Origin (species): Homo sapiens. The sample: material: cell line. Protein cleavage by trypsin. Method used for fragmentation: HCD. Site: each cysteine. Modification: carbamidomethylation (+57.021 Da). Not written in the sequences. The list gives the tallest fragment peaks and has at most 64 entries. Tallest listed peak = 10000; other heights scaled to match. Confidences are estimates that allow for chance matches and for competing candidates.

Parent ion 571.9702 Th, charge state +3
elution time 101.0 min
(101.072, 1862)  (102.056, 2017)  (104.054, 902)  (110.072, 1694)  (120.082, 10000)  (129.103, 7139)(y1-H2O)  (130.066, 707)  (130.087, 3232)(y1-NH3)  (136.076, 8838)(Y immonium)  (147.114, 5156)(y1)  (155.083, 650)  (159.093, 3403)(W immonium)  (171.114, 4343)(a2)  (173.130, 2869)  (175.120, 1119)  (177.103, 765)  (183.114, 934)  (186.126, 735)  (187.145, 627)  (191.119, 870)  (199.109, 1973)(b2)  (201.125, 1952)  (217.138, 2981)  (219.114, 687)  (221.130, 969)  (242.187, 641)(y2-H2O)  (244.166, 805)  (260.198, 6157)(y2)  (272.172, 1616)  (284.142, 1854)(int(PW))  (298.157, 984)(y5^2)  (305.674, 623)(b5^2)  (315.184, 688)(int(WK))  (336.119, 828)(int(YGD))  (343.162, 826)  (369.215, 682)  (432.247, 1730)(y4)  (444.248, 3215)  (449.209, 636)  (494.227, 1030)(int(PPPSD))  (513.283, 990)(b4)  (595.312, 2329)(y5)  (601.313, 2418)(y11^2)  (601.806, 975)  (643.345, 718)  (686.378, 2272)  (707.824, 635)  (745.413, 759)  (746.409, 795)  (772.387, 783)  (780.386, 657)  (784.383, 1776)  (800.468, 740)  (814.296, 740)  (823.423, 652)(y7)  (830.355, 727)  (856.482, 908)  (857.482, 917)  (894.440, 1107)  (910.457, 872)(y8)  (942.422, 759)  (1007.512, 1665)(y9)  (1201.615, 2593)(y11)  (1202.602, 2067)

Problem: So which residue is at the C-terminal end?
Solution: Residue: lysine (K).

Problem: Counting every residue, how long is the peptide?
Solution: Length: 15 residues.

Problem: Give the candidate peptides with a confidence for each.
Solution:
- TPWKPPPSDLYGDLK	confident

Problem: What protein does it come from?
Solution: Coiled-coil domain-containing protein 120 (CCDC120, Q96HB5), residues 261 to 275.